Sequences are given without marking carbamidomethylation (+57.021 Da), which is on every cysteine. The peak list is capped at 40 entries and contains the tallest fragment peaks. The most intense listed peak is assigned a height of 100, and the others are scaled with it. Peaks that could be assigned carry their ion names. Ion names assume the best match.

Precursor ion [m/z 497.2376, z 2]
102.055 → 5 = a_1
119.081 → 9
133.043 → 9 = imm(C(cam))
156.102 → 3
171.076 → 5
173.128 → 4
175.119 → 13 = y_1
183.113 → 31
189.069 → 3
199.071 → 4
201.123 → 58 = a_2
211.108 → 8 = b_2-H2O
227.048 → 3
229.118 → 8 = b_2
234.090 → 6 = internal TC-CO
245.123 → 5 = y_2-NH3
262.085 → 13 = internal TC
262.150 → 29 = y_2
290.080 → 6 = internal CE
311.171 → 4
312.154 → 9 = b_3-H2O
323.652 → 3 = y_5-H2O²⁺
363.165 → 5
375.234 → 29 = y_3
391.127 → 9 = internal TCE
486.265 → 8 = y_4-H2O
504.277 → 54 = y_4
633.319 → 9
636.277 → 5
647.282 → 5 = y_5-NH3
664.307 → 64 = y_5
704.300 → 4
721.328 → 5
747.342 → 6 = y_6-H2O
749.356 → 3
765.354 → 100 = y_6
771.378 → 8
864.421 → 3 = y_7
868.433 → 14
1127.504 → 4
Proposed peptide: EVTCEISR, 99%
Precursor error: +1.0 ppm | Intensity explained: 79% | Bonds covered: 7 of 7 | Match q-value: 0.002

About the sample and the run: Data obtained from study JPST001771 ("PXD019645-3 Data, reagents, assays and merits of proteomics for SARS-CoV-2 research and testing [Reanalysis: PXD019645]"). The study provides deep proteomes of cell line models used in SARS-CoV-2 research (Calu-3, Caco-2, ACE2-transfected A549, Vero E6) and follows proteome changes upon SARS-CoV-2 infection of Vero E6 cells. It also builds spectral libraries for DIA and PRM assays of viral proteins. The sample: material: cells. Digestion enzyme: trypsin. Tandem mass spectra were obtained on Orbitrap Fusion Lumos.